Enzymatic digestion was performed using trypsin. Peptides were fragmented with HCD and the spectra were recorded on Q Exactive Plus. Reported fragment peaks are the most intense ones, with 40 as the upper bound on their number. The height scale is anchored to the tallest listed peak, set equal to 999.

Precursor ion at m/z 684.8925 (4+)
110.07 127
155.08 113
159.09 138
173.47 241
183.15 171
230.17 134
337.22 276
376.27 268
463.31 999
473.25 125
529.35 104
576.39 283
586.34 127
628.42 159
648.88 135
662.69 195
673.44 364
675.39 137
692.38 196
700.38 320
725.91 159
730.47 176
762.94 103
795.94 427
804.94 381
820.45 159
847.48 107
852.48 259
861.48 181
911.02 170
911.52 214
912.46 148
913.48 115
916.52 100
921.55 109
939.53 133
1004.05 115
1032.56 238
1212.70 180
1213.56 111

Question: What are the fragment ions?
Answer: 110.07 is imm. H | 155.08 is int GP | 230.17 is cleaved tag | 337.22 is y4++ | 376.27 is y1 | 463.31 is y2 | 529.35 is b3 | 576.39 is y3 | 628.42 is b4 | 673.44 is y4 | 675.39 is b11++ | 725.91 is b12++ | 730.47 is y5 | 795.94 is b14-H2O++ | 804.94 is b14++ | 852.48 is b15-H2O++ | 861.48 is b15++ | 911.02 is b16++ | 911.52 is b16++ M+1 | 916.52 is y7 | 939.53 is b17++ | 1004.05 is b18++ | 1032.56 is b19++ | 1212.70 is b10

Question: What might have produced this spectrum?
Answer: (tmt)-SVLVVGADELHTGTIVGEGPISK(tmt)
Match probability: 99%